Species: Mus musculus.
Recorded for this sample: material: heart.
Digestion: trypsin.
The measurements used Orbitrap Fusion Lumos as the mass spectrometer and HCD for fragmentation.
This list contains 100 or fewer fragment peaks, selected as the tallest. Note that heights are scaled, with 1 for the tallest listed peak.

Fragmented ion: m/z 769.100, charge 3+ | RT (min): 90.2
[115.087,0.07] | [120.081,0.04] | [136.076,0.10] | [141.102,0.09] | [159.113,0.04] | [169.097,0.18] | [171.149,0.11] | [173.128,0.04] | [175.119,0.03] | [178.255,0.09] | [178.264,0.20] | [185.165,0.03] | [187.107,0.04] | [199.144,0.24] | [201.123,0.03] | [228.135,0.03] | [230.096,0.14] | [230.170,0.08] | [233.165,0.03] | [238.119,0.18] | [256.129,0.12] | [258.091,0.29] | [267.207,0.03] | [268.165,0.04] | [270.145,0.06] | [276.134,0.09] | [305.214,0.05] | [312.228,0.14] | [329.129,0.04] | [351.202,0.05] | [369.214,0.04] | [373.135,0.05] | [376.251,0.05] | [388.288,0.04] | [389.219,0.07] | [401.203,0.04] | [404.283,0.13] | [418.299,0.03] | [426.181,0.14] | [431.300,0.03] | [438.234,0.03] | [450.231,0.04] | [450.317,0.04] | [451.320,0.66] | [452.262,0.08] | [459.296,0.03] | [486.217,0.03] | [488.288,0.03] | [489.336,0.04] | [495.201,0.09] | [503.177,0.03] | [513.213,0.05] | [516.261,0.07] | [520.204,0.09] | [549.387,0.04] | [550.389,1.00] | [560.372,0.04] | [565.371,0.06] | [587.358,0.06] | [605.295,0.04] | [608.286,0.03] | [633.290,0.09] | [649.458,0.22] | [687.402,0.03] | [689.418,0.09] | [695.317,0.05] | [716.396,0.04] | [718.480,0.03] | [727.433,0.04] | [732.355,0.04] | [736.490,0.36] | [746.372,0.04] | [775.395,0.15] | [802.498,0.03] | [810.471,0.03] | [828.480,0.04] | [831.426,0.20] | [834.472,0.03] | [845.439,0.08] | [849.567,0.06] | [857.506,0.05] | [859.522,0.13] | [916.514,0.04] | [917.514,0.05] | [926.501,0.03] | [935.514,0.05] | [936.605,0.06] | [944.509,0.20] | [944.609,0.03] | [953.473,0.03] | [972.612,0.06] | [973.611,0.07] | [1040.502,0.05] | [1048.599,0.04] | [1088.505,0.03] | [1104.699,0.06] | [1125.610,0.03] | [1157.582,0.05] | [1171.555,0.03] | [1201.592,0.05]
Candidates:
1) VVIFQEDIPC[+57.0215]PASLSVVK[+304.2071], 99%
Calculated mass: 2304.2724 Da; Backbone bonds with an ion: 14 of 17; Species: Mus musculus; Measured neutral mass: 2304.278 Da
Ions assigned: 120.081: imm. F, 141.102: internal-PA-CO, 159.113: internal-SV-CO, 169.097: internal-PA, 171.149: a2, 173.128: internal-SL-CO, 187.107: internal-SV, 199.144: b2, 201.123: internal-SL, 230.096: internal-PC[+57.0215]-CO, 238.119: internal-PAS-H2O, 256.129: internal-PAS, 258.091: internal-PC[+57.0215], 276.134: internal-FQ, 305.214: intact tag, 312.228: b3, 329.129: internal-C[+57.0215]PA, 369.214: internal-PASL, 373.135: internal-QED, 389.219: internal-IFQ, 426.181: internal-PC[+57.0215]PA, 431.300: a4, 451.320: y1, 459.296: b4, 486.217: internal-QEDI, 488.288: internal-VIFQ, 513.213: internal-PC[+57.0215]PAS, 520.204: internal-FQED, 550.389: y2, 587.358: b5, 649.458: y3, 716.396: b6, 718.480: y4-H2O, 736.490: y4, 831.426: b7, 849.567: y5, 916.514: a8, 926.501: b8-H2O, 936.605: y6, 944.509: b8, 1104.699: y8, 1201.592: b10